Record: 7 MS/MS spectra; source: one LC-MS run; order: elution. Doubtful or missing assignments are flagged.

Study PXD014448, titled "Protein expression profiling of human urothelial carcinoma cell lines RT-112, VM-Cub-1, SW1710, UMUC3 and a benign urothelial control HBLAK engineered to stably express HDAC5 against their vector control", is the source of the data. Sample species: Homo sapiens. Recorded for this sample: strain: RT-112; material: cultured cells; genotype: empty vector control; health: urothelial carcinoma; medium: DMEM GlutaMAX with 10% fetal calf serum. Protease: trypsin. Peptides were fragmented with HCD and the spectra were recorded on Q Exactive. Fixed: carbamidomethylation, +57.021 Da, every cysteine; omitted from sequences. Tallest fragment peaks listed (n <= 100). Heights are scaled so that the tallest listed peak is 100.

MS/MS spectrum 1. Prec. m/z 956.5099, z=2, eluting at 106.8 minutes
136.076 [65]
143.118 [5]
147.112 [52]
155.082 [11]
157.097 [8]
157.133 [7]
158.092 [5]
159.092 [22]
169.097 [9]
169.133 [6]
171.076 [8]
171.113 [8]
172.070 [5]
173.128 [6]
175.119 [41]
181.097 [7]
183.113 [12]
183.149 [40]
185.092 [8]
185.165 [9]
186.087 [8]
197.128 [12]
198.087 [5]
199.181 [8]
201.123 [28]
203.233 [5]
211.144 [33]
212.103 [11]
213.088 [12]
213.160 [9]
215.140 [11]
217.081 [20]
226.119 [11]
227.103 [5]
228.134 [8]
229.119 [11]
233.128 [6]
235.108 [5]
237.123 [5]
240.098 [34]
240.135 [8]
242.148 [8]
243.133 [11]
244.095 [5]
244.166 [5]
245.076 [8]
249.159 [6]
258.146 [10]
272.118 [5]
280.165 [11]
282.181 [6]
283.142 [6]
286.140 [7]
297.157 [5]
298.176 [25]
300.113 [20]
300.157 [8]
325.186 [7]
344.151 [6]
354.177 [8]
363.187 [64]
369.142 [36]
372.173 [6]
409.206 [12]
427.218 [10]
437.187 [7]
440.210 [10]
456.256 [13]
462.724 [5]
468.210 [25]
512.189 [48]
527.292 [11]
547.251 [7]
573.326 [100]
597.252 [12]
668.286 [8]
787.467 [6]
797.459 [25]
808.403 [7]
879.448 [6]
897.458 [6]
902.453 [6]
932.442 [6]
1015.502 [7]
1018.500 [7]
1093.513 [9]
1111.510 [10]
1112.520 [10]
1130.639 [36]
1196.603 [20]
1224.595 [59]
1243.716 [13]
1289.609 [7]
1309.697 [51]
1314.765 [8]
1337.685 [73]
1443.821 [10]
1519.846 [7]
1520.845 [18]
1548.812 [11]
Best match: no peptide assigned

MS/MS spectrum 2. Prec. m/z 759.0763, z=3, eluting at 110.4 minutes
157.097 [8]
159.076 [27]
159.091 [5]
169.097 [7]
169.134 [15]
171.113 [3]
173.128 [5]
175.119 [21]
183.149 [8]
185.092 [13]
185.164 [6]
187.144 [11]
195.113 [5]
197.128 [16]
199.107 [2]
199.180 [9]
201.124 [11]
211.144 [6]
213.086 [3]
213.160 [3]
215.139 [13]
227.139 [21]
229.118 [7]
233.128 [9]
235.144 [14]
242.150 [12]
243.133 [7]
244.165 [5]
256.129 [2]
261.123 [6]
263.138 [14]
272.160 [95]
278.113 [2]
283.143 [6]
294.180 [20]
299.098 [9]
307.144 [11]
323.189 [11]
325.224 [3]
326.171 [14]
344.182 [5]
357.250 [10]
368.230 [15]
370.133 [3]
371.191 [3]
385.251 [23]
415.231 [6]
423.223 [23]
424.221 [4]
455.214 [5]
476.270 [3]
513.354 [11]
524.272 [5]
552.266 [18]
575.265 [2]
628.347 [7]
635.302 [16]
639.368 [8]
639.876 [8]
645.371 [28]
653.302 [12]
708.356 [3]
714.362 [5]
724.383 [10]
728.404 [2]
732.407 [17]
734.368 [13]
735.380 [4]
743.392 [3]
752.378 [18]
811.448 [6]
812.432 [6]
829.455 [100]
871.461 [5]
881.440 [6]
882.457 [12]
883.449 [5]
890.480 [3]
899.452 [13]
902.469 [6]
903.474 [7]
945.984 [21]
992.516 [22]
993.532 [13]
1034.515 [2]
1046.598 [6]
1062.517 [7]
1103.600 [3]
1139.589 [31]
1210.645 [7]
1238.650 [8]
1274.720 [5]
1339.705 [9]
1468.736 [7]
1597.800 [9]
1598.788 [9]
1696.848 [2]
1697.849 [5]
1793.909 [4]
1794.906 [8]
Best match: SALIPPVEETVFYPSPYPIR (very strong, 99%)
Formula: C109H163N23O30
Precursor error: +5.9 ppm
Protein's organism: Homo sapiens
Assignments: int. PS-CO = 157.10, b2+ = 159.08, int. PV-CO = 169.13, int. TV-CO = 173.13, y1+ = 175.12, int. IP-CO = 183.15, int. PS = 185.09, int. PP = 195.11, int. PV = 197.13, int. TV = 201.12, int. IP = 211.14, int. VE = 229.12, int. YP-CO = 233.13, a3+ = 244.17, int. YP = 261.12, b3+ = 272.16, int. PPV = 294.18, y5++ = 323.19, int. PVE = 326.17, y3-NH3+ = 368.23, y7++ = 415.23, int. PPVE = 423.22, int. PVEE = 455.21, int. PPVEE = 552.27, y5-NH3+ = 628.35, y5+ = 645.37, y6+ = 732.41, y7-H2O+ = 811.45, y7-NH3+ = 812.43, y7+ = 829.46, y16++ = 945.98, y8+ = 992.52, y9+ = 1139.59, y10+ = 1238.65, y11+ = 1339.71, y12+ = 1468.74, y13+ = 1597.80, y14+ = 1696.85, y14+ M+1 = 1697.85, y15+ = 1793.91, y15+ M+1 = 1794.91

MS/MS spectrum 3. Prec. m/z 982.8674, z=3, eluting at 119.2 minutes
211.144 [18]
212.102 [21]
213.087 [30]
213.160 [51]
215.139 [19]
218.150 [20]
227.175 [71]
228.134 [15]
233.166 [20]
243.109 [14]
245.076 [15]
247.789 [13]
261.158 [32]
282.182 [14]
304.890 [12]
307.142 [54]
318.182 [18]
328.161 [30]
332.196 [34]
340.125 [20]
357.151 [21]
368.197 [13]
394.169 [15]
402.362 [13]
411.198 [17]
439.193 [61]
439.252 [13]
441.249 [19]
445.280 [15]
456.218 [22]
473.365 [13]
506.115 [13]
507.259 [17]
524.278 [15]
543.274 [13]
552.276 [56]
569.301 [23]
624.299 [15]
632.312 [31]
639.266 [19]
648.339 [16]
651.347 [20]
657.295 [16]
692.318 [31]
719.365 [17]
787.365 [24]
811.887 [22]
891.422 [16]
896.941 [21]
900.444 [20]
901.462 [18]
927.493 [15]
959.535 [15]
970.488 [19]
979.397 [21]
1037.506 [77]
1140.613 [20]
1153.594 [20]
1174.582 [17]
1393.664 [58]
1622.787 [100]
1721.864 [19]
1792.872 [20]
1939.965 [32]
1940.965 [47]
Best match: LVQNNVLLIFAVTQEQVHLYENYAK (very strong, 99%)
Formula: C136H212N34O39
Precursor error: +5.2 ppm
Protein's organism: Homo sapiens
Assignments: b2+ = 213.16, y2+ = 218.15, int. FAV = 318.18, int. NNV = 328.16, int. IFA = 332.20, int. QNN = 357.15, int. NNVL = 441.25, int. LIFA = 445.28, int. VQNN = 456.22, b5-NH3+ = 552.28, b5+ = 569.30, y5+ = 624.30, b6-NH3+ = 651.35, y6+ = 787.37, y13++ = 811.89, y15++ = 896.94, y7+ = 900.44, y16++ = 970.49, y8+ = 1037.51, y11+ = 1393.66, y13+ = 1622.79, y14+ = 1721.86, y15+ = 1792.87, y16+ = 1939.97, y16+ M+1 = 1940.97

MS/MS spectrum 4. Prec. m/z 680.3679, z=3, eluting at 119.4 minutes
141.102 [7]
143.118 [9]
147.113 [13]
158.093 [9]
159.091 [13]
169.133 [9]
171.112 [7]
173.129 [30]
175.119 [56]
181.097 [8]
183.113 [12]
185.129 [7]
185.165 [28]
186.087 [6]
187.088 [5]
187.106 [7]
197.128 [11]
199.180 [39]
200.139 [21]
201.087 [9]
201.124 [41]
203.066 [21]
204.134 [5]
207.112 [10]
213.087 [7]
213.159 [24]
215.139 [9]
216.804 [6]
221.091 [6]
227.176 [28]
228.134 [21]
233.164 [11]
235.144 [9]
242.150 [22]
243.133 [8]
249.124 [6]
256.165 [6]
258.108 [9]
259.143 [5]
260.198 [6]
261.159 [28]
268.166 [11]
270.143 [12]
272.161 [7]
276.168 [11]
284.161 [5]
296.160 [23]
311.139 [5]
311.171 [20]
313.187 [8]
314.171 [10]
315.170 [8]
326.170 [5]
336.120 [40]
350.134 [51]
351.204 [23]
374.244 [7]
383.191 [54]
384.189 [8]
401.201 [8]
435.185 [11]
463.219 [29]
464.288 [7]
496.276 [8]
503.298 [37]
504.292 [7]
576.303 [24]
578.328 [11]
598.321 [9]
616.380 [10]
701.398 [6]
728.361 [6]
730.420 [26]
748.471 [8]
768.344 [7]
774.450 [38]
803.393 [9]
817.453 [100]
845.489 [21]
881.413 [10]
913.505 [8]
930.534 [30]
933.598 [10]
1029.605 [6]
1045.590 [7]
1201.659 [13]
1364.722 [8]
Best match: SDFLLVYGDVISNINITR (very strong, 99%)
Formula: C92H147N23O29
Precursor error: +4.1 ppm
Protein's organism: Homo sapiens
Assignments: y1-NH3+ = 158.09, y1+ = 175.12, b2+ = 203.07, y2-NH3+ = 259.14, y2+ = 276.17, int. YGD = 336.12, b3+ = 350.13, int. FLL = 374.24, int. VYGD = 435.19, b4+ = 463.22, y4+ = 503.30, b5+ = 576.30, y5+ = 616.38, y6+ = 730.42, y7+ = 817.45, y15++ = 845.49, y8-NH3+ = 913.51, y8+ = 930.53, y9+ = 1029.61, y11+ = 1201.66, y12+ = 1364.72

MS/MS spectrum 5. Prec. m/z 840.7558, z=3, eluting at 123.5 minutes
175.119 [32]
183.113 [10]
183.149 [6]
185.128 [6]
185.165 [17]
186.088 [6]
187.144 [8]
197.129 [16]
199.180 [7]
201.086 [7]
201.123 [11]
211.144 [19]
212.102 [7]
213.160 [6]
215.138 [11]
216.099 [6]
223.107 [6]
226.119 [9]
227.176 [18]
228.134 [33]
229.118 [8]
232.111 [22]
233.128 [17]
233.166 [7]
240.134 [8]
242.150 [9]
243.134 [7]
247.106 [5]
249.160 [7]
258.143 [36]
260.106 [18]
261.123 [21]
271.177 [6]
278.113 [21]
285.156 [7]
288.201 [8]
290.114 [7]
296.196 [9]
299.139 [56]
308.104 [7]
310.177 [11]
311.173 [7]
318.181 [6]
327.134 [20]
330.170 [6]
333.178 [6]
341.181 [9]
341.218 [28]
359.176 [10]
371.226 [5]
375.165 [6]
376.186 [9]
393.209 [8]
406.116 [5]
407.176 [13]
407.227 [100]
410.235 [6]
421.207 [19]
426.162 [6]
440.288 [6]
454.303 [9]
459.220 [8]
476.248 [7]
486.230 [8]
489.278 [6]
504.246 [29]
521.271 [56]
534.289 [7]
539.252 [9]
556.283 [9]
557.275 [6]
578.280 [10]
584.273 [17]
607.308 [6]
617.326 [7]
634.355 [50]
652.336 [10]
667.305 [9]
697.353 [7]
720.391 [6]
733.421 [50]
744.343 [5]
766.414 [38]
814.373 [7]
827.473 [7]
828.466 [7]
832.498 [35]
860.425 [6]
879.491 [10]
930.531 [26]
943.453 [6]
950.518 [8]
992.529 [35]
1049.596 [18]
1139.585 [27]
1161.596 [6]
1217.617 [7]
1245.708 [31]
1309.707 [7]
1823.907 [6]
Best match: YYSGLIYTYSGLFCVVINPYK (very strong, 99%)
Formula: C122H174N24O32S
Precursor error: +0.4 ppm
Assignments: int. SGL-H2O = 240.13, int. SGL = 258.14, a2+ = 299.14, y2+ = 310.18, int. GLF = 318.18, b2+ = 327.13, int. CVV = 359.18, int. SGLI = 371.23, int. NPY = 375.17, int. FCV = 407.18, y3+ = 407.23, int. YSGL = 421.21, y4-NH3+ = 504.25, y4+ = 521.27, b5+ = 584.27, y5-NH3+ = 617.33, y5+ = 634.36, b6+ = 697.35, y6+ = 733.42, y7+ = 832.50, b7+ = 860.43, b8-H2O+ = 943.45, y8+ = 992.53, y9+ = 1139.59, y11+ = 1309.71, y15+ = 1823.91

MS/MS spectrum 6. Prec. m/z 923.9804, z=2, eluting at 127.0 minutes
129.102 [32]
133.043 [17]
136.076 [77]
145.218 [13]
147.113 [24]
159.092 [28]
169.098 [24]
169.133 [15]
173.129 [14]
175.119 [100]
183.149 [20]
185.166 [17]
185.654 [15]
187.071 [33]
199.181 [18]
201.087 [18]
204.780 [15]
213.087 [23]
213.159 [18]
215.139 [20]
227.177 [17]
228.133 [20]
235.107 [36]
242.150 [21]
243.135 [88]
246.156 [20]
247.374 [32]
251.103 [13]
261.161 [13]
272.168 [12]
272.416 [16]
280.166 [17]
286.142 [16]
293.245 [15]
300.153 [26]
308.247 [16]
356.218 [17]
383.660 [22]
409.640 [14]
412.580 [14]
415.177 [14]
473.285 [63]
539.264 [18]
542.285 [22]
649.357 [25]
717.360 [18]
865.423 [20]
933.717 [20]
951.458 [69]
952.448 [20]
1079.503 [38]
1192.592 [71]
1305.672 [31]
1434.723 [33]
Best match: EGILELLQSFEDQGLR (very strong, 99%)
Formula: C81H131N21O28
Precursor error: -0.5 ppm
Protein's organism: Homo sapiens
Assignments: y1+ = 175.12, b2+ = 187.07, b3+ = 300.15, int. ILE = 356.22, y4+ = 473.29, b5+ = 542.29, y6+ = 717.36, y8+ = 951.46, y9+ = 1079.50, y10+ = 1192.59, y11+ = 1305.67, y12+ = 1434.72

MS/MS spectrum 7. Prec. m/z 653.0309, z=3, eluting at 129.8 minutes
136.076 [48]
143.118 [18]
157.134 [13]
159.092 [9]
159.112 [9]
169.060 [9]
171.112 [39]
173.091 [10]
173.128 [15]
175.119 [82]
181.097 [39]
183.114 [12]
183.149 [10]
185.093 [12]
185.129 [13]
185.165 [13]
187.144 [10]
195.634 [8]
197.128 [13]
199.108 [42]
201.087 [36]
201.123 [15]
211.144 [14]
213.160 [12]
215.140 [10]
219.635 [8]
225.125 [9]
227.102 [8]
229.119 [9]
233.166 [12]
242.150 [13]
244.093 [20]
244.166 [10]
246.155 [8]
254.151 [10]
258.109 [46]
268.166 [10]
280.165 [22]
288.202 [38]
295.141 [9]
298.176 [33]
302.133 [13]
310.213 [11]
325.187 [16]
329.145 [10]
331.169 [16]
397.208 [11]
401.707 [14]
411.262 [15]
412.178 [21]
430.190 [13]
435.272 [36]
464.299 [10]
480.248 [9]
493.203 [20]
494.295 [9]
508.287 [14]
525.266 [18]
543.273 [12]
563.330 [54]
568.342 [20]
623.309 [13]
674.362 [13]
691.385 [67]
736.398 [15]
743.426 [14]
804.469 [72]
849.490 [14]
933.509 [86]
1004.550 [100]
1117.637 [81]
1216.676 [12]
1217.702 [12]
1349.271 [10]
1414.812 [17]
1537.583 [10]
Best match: GAEATLPTVIAELQQFLR (very strong, 99%)
Formula: C88H145N23O27
Precursor error: +1.5 ppm
Protein's organism: Homo sapiens
Assignments: int. IA-CO = 157.13, int. PT-CO = 171.11, int. AT = 173.09, int. TV-CO = 173.13, y1+ = 175.12, int. PT-H2O = 181.10, int. TV-H2O = 183.11, int. LP-CO = 183.15, int. IA = 185.13, int. VI-CO = 185.17, int. TL-CO = 187.14, int. TL-H2O = 197.13, int. PT = 199.11, int. AE = 201.09, int. TV = 201.12, int. LP = 211.14, int. VI = 213.16, int. TL = 215.14, int. LQ = 242.15, b3+ = 258.11, int. PTV-H2O = 280.17, y2+ = 288.20, int. PTV = 298.18, int. EAT = 302.13, b4+ = 329.15, int. LPTV = 411.26, b5-H2O+ = 412.18, b5+ = 430.19, y3+ = 435.27, b6-H2O+ = 525.27, b6+ = 543.27, y4+ = 563.33, y5-NH3+ = 674.36, y5+ = 691.39, y6+ = 804.47, y7+ = 933.51, y8+ = 1004.55, y9+ = 1117.64, y12+ = 1414.81